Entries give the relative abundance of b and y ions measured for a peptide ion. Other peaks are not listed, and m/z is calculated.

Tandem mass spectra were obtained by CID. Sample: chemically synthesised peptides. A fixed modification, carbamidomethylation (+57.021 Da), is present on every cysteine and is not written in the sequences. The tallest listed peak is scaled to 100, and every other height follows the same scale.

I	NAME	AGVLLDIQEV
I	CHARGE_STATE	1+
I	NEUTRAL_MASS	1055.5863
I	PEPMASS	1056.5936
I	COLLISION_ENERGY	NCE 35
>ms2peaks
(341.218 8) b4,
(375.187 8) y3,
(454.302 19) b5,
(569.329 58) b6,
(603.298 19) y5,
(682.413 100) b7,
(716.383 12) y6,
(810.472 27) b8,
(829.467 23) y7,
(939.515 46) b9,
(985.556 4) y9

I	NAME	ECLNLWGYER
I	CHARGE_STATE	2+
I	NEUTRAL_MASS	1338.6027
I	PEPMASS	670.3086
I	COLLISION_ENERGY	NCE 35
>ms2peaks
(290.081 4) b2,
(304.162 9) y2,
(403.165 2) b3,
(467.225 10) y3,
(517.208 3) b4,
(524.246 100) y4,
(525.772 23) y8(2+),
(605.787 5) y9(2+),
(630.292 11) b5,
(710.326 85) y5,
(816.371 9) b6,
(823.410 20) y6,
(873.392 1) b7,
(937.453 22) y7,
(1036.456 1) b8,
(1050.537 10) y8,
(1165.498 1) b9

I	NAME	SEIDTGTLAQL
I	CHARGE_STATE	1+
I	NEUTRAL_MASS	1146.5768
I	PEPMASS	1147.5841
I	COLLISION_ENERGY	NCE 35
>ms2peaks
(444.282 3) y4,
(545.329 2) y5,
(546.241 2) b5,
(602.351 7) y6,
(603.262 2) b6,
(703.398 10) y7,
(704.310 17) b7,
(817.394 60) b8,
(818.425 14) y8,
(888.431 96) b9,
(931.509 10) y9,
(1016.490 100) b10

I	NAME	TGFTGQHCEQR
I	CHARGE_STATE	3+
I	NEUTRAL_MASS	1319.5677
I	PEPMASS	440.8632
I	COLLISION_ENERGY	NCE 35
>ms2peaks
(159.076 11) b2,
(303.178 4) y2,
(306.145 9) b3,
(365.169 4) b7(2+),
(407.193 4) b4,
(429.188 20) y6(2+),
(432.220 3) y3,
(457.698 29) y7(2+),
(508.222 100) y8(2+),
(509.706 4) b9(2+),
(581.757 76) y9(2+),
(592.251 2) y4,
(610.267 30) y10(2+)

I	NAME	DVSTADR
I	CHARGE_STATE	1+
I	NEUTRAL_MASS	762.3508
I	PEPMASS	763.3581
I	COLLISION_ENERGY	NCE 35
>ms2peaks
(361.183 2) y3,
(462.231 2) y4,
(474.219 1) b5,
(549.263 6) y5,
(648.331 100) y6

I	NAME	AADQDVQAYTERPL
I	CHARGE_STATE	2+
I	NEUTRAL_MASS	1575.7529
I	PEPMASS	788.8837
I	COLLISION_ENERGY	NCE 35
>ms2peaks
(229.155 11) y2,
(258.108 2) b3,
(385.256 29) y3,
(386.167 8) b4,
(501.194 10) b5,
(514.298 19) y4,
(600.262 24) b6,
(615.346 100) y5,
(660.333 5) y11(2+),
(674.810 49) b12(2+),
(717.847 8) y12(2+),
(723.336 4) b13(2+),
(728.321 20) b7,
(753.365 1) y13(2+),
(778.409 28) y6,
(799.358 14) b8,
(849.446 58) y7,
(962.421 56) b9,
(977.505 69) y8,
(1063.469 12) b10,
(1076.573 20) y9,
(1191.600 14) y10,
(1192.512 29) b11,
(1348.613 76) b12

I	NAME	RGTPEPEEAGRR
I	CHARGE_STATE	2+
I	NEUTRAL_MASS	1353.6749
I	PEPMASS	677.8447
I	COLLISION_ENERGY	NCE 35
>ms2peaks
(407.712 1) y7(2+),
(459.279 6) y4,
(541.273 28) b5,
(571.283 1) y10(2+),
(588.321 13) y5,
(590.789 18) b11(2+),
(599.794 100) y11(2+),
(638.326 6) b6,
(767.368 16) b7,
(814.417 16) y7,
(896.411 13) b8,
(967.448 3) b9,
(1024.469 5) b10,
(1040.512 1) y9,
(1180.571 77) b11,
(1198.581 4) y11

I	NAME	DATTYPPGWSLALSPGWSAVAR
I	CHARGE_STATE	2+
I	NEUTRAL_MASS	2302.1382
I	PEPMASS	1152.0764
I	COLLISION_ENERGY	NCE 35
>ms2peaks
(552.230 1) b5,
(843.447 20) y8,
(876.465 100) y17(2+),
(930.479 20) y9,
(957.997 8) y18(2+),
(989.436 3) b9,
(1008.521 1) y19(2+),
(1043.563 5) y10,
(1114.600 6) y11,
(1189.552 2) b11,
(1227.684 2) y12,
(1260.589 2) b12,
(1314.716 6) y13,
(1373.674 8) b13,
(1460.706 8) b14,
(1500.796 1) y14,
(1654.870 3) y16,
(1751.923 22) y17,
(1800.859 1) b17

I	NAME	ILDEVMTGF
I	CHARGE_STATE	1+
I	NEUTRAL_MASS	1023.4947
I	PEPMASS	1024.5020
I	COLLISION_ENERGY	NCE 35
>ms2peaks
(324.155 2) y3,
(342.202 5) b3,
(455.196 13) y4,
(471.245 7) b4,
(554.264 19) y5,
(570.313 43) b5,
(683.307 17) y6,
(701.354 61) b6,
(798.334 6) y7,
(802.401 68) b7,
(859.423 100) b8,
(911.418 2) y8

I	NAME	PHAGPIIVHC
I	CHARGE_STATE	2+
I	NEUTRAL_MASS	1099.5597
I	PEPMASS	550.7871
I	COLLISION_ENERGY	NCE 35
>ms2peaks
(179.048 5) y1,
(235.119 89) b2,
(306.156 11) b3,
(316.107 32) y2,
(321.176 1) y5(2+),
(363.178 7) b4,
(393.237 1) b8(2+),
(415.176 21) y3,
(433.731 1) y8(2+),
(460.230 4) b5,
(461.767 69) b9(2+),
(502.261 64) y9(2+),
(528.260 14) y4,
(573.314 8) b6,
(641.344 2) y5,
(686.398 24) b7,
(738.397 15) y6,
(785.467 48) b8,
(795.418 47) y7,
(866.455 100) y8,
(922.526 11) b9

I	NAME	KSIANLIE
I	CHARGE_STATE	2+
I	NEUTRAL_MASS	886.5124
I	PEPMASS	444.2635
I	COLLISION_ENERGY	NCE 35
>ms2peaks
(148.060 30) y1,
(261.145 11) y2,
(314.195 4) b6(2+),
(329.218 3) b3,
(370.737 35) b7(2+),
(374.229 7) y3,
(400.255 4) b4,
(488.271 3) y4,
(514.298 7) b5,
(559.309 3) y5,
(627.382 31) b6,
(740.466 100) b7

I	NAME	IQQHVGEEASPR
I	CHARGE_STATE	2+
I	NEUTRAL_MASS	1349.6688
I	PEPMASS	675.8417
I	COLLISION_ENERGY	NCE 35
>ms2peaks
(242.150 6) b2,
(272.172 8) y2,
(359.204 8) y3,
(370.208 4) b3,
(422.712 2) y8(2+),
(430.241 17) y4,
(491.241 5) y9(2+),
(496.743 2) b9(2+),
(507.267 13) b4,
(555.270 10) y10(2+),
(559.283 10) y5,
(588.786 3) b11(2+),
(606.336 40) b5,
(619.300 6) y11(2+),
(663.357 5) b6,
(688.326 6) y6,
(745.348 100) y7,
(792.400 8) b7,
(844.416 34) y8,
(921.442 12) b8,
(981.475 37) y9,
(992.480 5) b9,
(1079.512 8) b10,
(1109.533 27) y10

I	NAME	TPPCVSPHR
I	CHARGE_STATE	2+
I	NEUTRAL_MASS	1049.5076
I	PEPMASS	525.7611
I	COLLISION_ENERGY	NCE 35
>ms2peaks
(175.119 3) y1,
(199.108 10) b2,
(296.160 1) b3,
(378.185 2) y6(2+),
(409.231 10) y3,
(426.711 100) y7(2+),
(456.191 2) b4,
(475.237 49) y8(2+),
(496.263 15) y4,
(555.260 6) b5,
(595.331 7) y5,
(642.292 4) b6,
(755.362 6) y6,
(852.414 62) y7,
(876.403 4) b8